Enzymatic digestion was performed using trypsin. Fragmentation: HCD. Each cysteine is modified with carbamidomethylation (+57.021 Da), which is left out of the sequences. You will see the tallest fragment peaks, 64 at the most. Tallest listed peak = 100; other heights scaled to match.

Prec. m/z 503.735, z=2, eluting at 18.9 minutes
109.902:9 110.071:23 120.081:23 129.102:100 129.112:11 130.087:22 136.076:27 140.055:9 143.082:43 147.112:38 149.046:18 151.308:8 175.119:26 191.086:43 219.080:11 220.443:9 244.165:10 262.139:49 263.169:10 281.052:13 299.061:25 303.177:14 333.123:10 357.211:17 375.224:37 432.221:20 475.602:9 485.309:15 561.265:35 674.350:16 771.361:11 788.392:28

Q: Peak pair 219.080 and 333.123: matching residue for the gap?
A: The spacing of 114.043 matches asparagine (N), whose residue mass is 114.043.

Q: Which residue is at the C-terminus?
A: R, that is, arginine.

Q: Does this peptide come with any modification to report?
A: No modifications to list.

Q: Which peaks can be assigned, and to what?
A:
mz,ion
175.119,y1 +R
303.177,y3 +GA
432.221,y4 +E
561.265,y5 +E
674.350,y6 +I
788.392,y7 +N
219.080,b2 +SM
333.123,b3 +N
771.361,y7-NH3
191.086,a2
129.112,imm(R)

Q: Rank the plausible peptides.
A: SMNIEEGAR
How sure: 0.99

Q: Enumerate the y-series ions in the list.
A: y1, y3, y4, y5, y6 and y7.